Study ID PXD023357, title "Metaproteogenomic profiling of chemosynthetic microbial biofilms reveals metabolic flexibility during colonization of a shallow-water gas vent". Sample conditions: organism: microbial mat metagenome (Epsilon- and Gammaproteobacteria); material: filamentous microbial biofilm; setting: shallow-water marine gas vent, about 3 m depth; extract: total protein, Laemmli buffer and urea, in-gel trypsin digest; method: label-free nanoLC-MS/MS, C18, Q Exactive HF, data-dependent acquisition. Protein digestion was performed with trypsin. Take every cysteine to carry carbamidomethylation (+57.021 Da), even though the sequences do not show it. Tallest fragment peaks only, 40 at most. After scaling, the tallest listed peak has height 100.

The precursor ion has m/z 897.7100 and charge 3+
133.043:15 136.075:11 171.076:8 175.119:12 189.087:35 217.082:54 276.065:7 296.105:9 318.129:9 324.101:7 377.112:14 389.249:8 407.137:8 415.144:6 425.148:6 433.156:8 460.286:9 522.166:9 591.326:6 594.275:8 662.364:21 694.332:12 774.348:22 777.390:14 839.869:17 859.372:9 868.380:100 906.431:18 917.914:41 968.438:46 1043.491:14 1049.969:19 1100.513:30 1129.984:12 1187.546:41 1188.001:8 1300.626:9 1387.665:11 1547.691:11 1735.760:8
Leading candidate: AETDCYTTAM(+15.99)CALSGHEDAMATIR, 0.99
Modified residues: oxidation on M10
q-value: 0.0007
Observed mass: 2690.108 Da
Residues whose order the peaks leave open: A1-A9, M10-A12, T22-I23
Peak identities:
| m/z | ion |
|---|---|
| 1187.546 | y11 |
| 1100.513 | y10 |
| 662.364 | y6 |
| 906.431 | y8 |
| 839.869 | y15++ |
| 133.043 | immonium C(cam) |
| 777.390 | y7 |
| 377.112 | internal TDC |
| 1043.491 | y9 |
| 175.119 | y1 |
| 136.075 | immonium Y |
| 460.286 | y4 |
| 1300.626 | y12 |
| 594.275 | y11++ |
| 407.137 | internal CYT-H2O |
| 389.249 | y3 |
| 591.326 | y5 |
| 425.148 | internal CYT |